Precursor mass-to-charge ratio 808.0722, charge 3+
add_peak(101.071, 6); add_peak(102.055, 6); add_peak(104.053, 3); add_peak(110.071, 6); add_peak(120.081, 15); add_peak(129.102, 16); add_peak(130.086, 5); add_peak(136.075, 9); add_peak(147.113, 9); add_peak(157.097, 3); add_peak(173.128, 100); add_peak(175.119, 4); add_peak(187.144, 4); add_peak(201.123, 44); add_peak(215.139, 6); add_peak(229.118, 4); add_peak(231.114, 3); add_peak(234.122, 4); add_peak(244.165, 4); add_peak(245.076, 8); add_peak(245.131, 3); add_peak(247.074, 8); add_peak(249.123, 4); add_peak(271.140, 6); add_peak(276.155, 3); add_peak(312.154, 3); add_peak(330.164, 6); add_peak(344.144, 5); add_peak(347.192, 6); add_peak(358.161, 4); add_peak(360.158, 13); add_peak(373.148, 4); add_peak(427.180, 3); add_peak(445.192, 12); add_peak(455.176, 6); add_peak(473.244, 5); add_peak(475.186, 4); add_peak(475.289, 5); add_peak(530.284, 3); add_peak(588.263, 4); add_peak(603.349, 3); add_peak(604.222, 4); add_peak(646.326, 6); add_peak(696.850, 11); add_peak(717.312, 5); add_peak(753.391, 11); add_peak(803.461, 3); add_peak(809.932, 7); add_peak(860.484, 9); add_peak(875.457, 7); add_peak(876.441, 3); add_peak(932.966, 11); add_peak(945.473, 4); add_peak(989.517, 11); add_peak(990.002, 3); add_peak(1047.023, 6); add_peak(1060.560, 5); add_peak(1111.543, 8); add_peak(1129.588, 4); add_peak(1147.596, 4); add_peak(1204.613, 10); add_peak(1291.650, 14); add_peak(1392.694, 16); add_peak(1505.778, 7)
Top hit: SLEDIDMLLTSGSAEGSLQKAEK
Est. probability: 0.99
Chemical formula: C101H172N26O40S
Theoretical neutral mass: 2421.1945 Da
Precursor error: +0.1 ppm
Explained intensity: 83%
Bonds covered: 20 of 22
Protein: Outer dynein arm-docking complex subunit 4 (ODAD4, Q96NG3)
Residues: 277-299
Neutral mass: 2421.195 Da
Order taken from the database: S1-L2, S17-L18
Fragment ions:
a2 173.128
b2 201.123
y14 1392.694
y1-H2O 129.102
y13 1291.650
int. IDM 360.158
b4 445.192
y18^2+ 932.966
y9 989.517
y15^2+ 753.391
y14^2+ 696.850
y12 1204.613
y1 147.113
y8 860.484
int. DM 247.074
int. ED 245.076
y21^2+ 1111.543
y17^2+ 875.457
y16^2+ 809.932
y15 1505.778
int. LT 215.139
Imm-E 102.055
y13^2+ 646.326
b3 330.164
Imm-Q 101.071
y20^2+ 1047.023
y3 347.192
int. DID 344.144
y4 475.289
y10 1060.560
y1-NH3 130.086
int. IDML 473.244
y11 1147.596
int. LT-CO 187.144
int. DI 229.118
y11-H2O 1129.588
int. LED 358.161
int. DIDM 475.186
b3-H2O 312.154
y7 803.461
Imm-M 104.053
y5 603.349
int. ML 245.131
b4-H2O 427.180
y2 276.155

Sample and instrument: The sample was taken from Homo sapiens. Conditions of this sample: material: ejaculated spermatozoa. Digestion: trypsin. Fragment ions were generated by HCD.